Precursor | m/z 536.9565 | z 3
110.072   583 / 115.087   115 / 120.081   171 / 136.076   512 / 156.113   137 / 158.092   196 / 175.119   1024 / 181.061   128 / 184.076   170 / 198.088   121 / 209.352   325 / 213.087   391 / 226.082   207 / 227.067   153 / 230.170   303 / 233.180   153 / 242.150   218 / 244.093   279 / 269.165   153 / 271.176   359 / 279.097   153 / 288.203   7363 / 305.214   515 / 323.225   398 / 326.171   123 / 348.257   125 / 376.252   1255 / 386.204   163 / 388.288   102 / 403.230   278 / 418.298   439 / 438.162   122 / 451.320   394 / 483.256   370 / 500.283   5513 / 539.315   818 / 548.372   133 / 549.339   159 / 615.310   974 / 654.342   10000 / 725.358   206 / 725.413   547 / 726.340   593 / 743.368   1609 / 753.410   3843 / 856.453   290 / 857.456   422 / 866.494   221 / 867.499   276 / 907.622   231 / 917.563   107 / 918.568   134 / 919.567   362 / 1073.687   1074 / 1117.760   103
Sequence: (tmtpro)-AYDVLQDPDLR
Certainty: 0.99
PTMs: a TMTpro tag on the N-terminus
Chemical formula: C65[13C]7H114N16[15N]2O23
Theoretical neutral mass: 1607.8480 Da
Precursor error: -0.2 ppm
Bonds covered: 10 of 10
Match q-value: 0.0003
Organism: Python bivittatus
Precursor neutral mass: 1607.848 Da
Order taken from the database: none
Fragment ions:
110.072   583 (unknown) / 115.087   115 (unknown) / 120.081   171 (unknown) / 136.076   512 (imm Y) / 156.113   137 (unknown) / 158.092   196 (y1-NH3) / 175.119   1024 (y1) / 181.061   128 (unknown) / 184.076   170 (unknown) / 198.088   121 (unknown) / 209.352   325 (unknown) / 213.087   391 (internal DP) / 226.082   207 (unknown) / 227.067   153 (unknown) / 230.170   303 (unknown) / 233.180   153 (unknown) / 242.150   218 (internal LQ) / 244.093   279 (internal QD) / 269.165   153 (unknown) / 271.176   359 (y2-NH3) / 279.097   153 (internal YD) / 288.203   7363 (y2) / 305.214   515 (cleaved tag) / 323.225   398 (unknown) / 326.171   123 (internal PDL) / 348.257   125 (a1) / 376.252   1255 (b1) / 386.204   163 (y3-NH3) / 388.288   102 (unknown) / 403.230   278 (y3) / 418.298   439 (unknown) / 438.162   122 (unknown) / 451.320   394 (unknown) / 483.256   370 (y4-NH3) / 500.283   5513 (y4) / 539.315   818 (b2) / 548.372   133 (unknown) / 549.339   159 (unknown) / 615.310   974 (y5) / 654.342   10000 (b3) / 725.358   206 (y6-H2O) / 725.413   547 (a4) / 726.340   593 (y6-NH3) / 743.368   1609 (y6) / 753.410   3843 (b4) / 856.453   290 (y7) / 857.456   422 (unknown) / 866.494   221 (b5) / 867.499   276 (unknown) / 907.622   231 (unknown) / 917.563   107 (unknown) / 918.568   134 (unknown) / 919.567   362 (unknown) / 1073.687   1074 (unknown) / 1117.760   103 (unknown)

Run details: This one is from Python bivittatus. Protein digestion was performed with trypsin. Spectra from Q Exactive HF-X. Processing: isotope clusters collapsed and converted to charge 1; other peaks left as measured.